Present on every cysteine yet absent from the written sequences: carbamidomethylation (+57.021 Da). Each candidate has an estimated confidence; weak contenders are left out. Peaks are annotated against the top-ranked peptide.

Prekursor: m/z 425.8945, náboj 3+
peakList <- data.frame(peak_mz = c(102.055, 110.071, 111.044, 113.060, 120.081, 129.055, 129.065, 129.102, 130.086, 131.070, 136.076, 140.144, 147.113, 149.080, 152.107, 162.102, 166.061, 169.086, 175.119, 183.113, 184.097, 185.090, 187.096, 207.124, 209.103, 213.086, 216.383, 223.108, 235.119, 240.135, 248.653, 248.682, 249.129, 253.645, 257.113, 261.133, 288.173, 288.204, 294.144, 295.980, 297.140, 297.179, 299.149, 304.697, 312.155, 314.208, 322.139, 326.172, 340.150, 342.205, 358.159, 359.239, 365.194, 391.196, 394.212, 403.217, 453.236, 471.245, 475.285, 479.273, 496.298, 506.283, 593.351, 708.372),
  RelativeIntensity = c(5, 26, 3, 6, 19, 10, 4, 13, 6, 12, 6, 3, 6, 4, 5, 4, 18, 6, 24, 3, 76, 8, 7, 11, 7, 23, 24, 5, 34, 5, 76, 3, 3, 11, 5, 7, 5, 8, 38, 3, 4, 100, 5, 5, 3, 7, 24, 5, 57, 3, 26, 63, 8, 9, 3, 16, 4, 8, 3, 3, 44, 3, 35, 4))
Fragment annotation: 102.055: a1; 110.071: immonium H; 175.119: y1; 185.090: internal-PD-CO; 207.124: internal-PH-CO; 209.103: internal-HA; 213.086: internal-PD; 235.119: internal-PH; 248.653: y4^2; 288.204: y2; 297.179: y5^2; 314.208: internal-K[Succinyl]I-CO; 326.172: internal-IPD; 340.150: b2-H2O; 342.205: internal-K[Succinyl]I; 358.159: b2; 359.239: y3; 394.212: y7-H2O^2; 403.217: y7^2; 453.236: b3-H2O; 471.245: b3; 479.273: y4-NH3; 496.298: y4; 593.351: y5; 708.372: y6
Ranking:
* EK[Succinyl]IPDPHALR, 0.99
Chemical formula: C56H90N16O18
Theoretical neutral mass: 1274.6619 Da
Precursor mass error: -0.2 ppm
Bond coverage: 8 of 9
Protein match: Oxaloacetate tautomerase FAHD1, mitochondrial (Fahd1, Q8R0F8)
Protein positions: 135-144
Neutral mass: 1274.662 Da
Order not fixed by the main ion series: E1-K2

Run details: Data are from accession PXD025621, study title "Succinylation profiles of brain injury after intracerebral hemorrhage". Material from Mus musculus was analysed. Conditions of this sample: strain: C57BL/6; material: brain tissue; treatment: sham (saline injection); time: 3 days after surgery; extract: succinyllysine-enriched peptides. Peptides were produced with trypsin as the protease. Instrument and fragmentation method: Q Exactive HF, HCD.